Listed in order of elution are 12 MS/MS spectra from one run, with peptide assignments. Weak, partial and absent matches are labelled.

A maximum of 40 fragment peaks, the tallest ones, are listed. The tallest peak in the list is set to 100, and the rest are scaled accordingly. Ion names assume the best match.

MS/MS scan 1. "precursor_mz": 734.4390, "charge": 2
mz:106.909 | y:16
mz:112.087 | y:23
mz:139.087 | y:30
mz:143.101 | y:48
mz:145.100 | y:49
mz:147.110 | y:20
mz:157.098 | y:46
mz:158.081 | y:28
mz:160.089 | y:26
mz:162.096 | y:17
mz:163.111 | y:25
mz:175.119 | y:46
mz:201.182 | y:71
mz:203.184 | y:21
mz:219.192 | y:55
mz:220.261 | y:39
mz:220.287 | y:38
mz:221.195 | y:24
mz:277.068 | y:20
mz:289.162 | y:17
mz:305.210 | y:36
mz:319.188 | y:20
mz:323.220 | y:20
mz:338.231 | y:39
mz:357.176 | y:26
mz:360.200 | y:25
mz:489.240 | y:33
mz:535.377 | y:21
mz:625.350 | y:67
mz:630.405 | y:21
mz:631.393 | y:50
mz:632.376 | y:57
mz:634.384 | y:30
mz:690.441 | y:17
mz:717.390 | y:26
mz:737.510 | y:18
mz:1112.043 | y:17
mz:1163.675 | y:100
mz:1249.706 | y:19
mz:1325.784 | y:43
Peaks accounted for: 175.119 -> y1, 289.162 -> y2, 360.200 -> y3, 489.240 -> y4, 737.510 -> b1, 112.087 -> immonium R-17, 305.210 -> tag ion
ID: (+304.21)-K(+304.21)IEEANR [fair, 80%]; or none of these [speculative, 20%]

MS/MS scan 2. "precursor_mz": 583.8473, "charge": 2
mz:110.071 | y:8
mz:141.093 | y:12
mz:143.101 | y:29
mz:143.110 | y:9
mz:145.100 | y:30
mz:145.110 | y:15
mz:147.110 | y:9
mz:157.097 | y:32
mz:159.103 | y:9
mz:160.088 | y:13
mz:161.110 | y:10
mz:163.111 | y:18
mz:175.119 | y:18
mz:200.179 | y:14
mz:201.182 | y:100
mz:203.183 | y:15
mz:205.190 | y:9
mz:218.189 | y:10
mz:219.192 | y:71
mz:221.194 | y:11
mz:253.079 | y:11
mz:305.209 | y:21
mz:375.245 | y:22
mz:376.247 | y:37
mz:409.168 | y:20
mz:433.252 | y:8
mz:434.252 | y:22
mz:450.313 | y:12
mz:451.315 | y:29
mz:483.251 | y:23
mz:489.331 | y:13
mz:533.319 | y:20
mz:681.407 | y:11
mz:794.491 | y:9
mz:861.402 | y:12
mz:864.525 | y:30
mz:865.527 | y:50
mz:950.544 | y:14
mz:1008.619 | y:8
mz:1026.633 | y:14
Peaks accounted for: no assignments
ID: no reliable match

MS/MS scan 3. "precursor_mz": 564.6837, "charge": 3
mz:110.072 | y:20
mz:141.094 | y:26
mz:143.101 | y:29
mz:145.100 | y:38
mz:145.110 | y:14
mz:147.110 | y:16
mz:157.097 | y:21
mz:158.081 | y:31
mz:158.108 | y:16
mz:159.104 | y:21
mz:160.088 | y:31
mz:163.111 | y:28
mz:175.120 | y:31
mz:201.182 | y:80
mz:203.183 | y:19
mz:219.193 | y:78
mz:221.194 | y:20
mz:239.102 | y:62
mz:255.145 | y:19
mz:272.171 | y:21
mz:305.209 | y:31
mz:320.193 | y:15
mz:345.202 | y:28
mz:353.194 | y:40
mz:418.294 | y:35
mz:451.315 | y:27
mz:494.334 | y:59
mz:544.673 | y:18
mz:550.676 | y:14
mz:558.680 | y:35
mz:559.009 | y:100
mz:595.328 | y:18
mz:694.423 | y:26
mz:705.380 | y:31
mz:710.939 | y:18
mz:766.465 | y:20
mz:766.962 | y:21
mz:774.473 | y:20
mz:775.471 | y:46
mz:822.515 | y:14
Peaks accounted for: 175.120 -> y1, 272.171 -> y2, 494.334 -> y6^2, 705.380 -> b3, 353.194 -> b3^2, 710.939 -> b7^2, 255.145 -> y2-17, 558.680 -> p-18^3, 559.009 -> p-17^3
ID: (+304.21)-REDGLLK(+304.21)PR [speculative, 30%]; or none of these [fair, 70%]

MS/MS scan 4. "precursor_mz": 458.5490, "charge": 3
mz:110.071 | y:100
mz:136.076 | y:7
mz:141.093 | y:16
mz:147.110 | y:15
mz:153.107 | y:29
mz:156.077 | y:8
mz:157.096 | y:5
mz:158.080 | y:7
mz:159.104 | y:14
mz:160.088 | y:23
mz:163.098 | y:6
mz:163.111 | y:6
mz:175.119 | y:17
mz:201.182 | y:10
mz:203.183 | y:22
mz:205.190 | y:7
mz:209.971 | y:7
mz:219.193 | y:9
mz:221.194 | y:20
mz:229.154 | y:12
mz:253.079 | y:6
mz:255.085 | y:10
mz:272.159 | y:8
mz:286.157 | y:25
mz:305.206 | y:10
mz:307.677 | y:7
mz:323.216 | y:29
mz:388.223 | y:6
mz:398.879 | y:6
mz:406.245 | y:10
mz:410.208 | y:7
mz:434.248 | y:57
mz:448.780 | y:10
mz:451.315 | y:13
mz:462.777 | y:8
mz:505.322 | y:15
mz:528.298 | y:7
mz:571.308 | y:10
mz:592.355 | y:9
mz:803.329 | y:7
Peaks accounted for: no assignments
ID: unassigned

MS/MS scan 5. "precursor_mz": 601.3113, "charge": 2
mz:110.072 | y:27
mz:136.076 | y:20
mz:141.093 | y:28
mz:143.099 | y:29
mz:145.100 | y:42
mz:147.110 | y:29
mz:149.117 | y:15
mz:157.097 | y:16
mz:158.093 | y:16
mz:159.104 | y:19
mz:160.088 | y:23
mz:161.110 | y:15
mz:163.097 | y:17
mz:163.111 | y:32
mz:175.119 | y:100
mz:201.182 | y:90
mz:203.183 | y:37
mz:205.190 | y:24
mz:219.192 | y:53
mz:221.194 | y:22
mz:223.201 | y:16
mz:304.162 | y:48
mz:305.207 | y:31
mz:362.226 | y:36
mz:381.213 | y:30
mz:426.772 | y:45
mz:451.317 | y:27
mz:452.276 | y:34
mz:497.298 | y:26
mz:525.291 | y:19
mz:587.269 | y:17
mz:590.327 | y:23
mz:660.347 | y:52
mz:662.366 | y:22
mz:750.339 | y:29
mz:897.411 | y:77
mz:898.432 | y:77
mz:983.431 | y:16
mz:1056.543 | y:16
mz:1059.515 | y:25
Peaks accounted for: 175.119 -> y1, 304.162 -> y2, 587.269 -> y5, 750.339 -> y6, 452.276 -> b1, 158.093 -> y1-17, 136.076 -> immonium Y
ID: (+304.21)-FYGPEER [tentative, 55%]; or none of these [tentative, 45%]

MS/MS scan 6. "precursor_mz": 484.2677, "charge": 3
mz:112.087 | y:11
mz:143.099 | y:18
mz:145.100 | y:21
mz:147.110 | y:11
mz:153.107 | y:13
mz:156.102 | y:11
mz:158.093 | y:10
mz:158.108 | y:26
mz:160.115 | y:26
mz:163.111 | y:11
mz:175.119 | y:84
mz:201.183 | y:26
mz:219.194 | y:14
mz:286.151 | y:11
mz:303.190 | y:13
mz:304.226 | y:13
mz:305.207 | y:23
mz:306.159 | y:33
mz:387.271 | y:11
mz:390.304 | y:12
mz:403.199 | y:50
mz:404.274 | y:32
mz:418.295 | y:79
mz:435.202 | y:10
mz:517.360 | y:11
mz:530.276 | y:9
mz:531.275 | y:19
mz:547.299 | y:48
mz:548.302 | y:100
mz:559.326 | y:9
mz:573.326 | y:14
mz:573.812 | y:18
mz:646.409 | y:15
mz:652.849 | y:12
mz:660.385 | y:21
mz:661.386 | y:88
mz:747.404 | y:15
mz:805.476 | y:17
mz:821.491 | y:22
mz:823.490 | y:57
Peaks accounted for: 175.119 -> y1, 306.159 -> y2, 435.202 -> y3, 403.199 -> y6^2, 404.274 -> b1, 517.360 -> b2, 646.409 -> b3, 573.326 -> b7^2, 158.093 -> y1-17, 112.087 -> immonium R-17
ID: (+304.21)-VLEVRDEMR [fair, 80%]; or none of these [speculative, 20%]

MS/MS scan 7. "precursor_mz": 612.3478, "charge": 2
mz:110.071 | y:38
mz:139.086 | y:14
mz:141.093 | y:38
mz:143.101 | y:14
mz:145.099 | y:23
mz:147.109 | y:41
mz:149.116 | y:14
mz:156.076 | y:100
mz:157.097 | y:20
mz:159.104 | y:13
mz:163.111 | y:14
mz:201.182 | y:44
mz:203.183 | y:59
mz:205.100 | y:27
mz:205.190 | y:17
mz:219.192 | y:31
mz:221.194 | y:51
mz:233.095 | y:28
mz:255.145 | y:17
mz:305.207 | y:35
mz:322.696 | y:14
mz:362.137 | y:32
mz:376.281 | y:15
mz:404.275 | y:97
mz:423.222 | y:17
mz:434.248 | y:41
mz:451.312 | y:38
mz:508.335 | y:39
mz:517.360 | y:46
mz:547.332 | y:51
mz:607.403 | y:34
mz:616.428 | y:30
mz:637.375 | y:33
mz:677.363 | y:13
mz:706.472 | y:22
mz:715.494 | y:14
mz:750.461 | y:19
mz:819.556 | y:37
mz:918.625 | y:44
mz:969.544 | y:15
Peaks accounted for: no assignments
ID: no peptide assigned

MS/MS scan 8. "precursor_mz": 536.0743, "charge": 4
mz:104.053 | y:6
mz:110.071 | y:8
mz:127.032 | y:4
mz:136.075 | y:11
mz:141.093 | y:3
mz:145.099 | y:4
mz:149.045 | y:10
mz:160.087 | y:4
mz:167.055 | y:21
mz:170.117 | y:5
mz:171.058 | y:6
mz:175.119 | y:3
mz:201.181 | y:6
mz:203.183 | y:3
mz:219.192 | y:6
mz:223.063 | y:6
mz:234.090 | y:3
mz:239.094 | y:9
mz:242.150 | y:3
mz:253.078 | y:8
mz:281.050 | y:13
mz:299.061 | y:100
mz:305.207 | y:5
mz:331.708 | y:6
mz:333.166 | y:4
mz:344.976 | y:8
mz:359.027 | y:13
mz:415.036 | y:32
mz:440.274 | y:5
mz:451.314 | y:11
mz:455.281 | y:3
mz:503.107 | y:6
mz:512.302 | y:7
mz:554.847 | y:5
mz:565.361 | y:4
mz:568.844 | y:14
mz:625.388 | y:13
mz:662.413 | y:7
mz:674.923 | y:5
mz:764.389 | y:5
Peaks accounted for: 451.314 -> y1, 565.361 -> y2, 662.413 -> y3, 331.708 -> y3^2, 455.281 -> b3^2, 512.302 -> b4^2, 568.844 -> b5^2, 625.388 -> b6^2, 674.923 -> b7^2, 104.053 -> immonium M
ID: (+304.21)-K(+304.21)GDNLLVMPNK(+304.21) [good, 95%]
Molecular formula: C74[13C]21H165N24[15N]3O25S

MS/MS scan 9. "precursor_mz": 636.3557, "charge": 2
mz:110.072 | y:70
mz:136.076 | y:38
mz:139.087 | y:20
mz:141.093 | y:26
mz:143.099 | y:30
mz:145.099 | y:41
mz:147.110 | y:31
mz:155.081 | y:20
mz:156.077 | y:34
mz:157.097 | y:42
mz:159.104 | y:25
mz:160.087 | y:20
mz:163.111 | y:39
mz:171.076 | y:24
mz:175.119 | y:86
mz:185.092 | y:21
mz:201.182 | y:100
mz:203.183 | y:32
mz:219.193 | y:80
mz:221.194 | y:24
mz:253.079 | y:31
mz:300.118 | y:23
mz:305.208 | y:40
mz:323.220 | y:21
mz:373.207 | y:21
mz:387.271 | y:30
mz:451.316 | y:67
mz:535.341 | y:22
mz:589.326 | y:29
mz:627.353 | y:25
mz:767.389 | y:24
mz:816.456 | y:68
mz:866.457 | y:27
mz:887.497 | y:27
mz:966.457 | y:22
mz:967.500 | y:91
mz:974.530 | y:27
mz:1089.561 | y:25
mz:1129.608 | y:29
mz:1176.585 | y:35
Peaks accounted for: 175.119 -> y1, 767.389 -> y7, 866.457 -> y8, 627.353 -> p-18^2
ID: (+304.21)-TVVMGASFR [fair, 65%]; or none of these [speculative, 35%]

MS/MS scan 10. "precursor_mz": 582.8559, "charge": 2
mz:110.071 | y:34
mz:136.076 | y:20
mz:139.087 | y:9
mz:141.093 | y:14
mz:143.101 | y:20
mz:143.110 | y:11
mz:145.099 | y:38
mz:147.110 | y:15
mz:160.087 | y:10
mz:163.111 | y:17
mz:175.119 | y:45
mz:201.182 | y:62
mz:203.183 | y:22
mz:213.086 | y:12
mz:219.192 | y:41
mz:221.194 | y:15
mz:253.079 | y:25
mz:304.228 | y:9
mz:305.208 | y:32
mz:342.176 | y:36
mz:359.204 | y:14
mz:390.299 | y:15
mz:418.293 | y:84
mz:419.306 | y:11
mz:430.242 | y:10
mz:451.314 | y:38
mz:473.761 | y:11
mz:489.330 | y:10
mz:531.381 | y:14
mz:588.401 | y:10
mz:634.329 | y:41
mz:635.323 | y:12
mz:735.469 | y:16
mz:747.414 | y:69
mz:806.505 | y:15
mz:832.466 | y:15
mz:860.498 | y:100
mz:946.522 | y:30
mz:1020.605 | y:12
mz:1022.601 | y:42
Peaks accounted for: 175.119 -> y1, 359.204 -> y3, 430.242 -> y4, 634.329 -> y6, 747.414 -> y7, 418.293 -> b1, 531.381 -> b2, 588.401 -> b3, 735.469 -> b4, 806.505 -> b5, 342.176 -> y3-17, 390.299 -> a1
ID: (+304.21)-LLGFAPSR [fair, 80%]; or none of these [speculative, 20%]

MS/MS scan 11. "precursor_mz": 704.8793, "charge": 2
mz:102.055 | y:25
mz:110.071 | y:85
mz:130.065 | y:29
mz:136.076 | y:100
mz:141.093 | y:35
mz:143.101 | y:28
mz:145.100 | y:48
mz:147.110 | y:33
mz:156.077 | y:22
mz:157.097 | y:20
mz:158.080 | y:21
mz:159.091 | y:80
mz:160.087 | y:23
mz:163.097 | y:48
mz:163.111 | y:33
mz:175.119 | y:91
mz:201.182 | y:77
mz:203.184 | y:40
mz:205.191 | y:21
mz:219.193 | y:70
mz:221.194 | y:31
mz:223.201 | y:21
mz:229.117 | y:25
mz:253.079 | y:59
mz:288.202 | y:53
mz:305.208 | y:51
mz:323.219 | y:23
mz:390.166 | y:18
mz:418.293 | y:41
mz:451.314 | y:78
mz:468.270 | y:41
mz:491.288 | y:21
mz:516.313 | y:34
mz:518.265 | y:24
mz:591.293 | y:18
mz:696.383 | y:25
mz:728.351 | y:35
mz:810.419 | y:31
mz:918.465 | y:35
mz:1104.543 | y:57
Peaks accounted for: 175.119 -> y1, 288.202 -> y2, 516.313 -> y4, 918.465 -> y7, 491.288 -> b1, 102.055 -> immonium E, 159.091 -> immonium W
ID: (+304.21)-WWTDVELR [tentative, 60%]; or none of these [tentative, 40%]

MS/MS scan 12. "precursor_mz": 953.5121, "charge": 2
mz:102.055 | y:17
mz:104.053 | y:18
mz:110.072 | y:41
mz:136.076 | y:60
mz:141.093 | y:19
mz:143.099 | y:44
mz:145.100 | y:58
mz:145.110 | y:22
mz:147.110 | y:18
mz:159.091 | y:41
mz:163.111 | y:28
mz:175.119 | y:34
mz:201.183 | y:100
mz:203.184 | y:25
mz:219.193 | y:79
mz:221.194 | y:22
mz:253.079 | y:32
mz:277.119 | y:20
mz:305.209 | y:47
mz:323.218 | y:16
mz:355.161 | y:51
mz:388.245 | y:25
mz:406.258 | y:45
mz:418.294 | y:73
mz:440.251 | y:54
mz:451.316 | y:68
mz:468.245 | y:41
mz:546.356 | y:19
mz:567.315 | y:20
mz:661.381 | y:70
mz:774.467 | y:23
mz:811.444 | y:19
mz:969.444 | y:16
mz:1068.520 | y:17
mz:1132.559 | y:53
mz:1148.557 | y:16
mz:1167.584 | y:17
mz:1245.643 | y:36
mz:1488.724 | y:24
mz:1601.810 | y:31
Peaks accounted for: 175.119 -> y1, 1132.559 -> y10, 1245.643 -> y11, 1488.724 -> y13, 418.294 -> b1, 546.356 -> b2, 661.381 -> b3, 774.467 -> b4, 104.053 -> immonium M, 159.091 -> immonium W
ID: (+304.21)-LQDLPMSAWAVSQR [good, 85%]; or none of these [speculative, 15%]
Molecular formula: C77[13C]7H136N23[15N]O24S

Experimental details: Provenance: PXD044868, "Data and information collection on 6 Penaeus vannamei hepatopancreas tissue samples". The sample was obtained from Penaeus vannamei. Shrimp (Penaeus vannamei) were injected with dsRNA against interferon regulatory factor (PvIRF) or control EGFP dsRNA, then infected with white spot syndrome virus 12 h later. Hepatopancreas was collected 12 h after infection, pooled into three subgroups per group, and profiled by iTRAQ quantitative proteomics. Conditions of this sample: material: hepatopancreas; treatment: white spot syndrome virus infection; time: 12 h post infection. The enzyme used for digestion was trypsin. Data acquired on Q Exactive HF.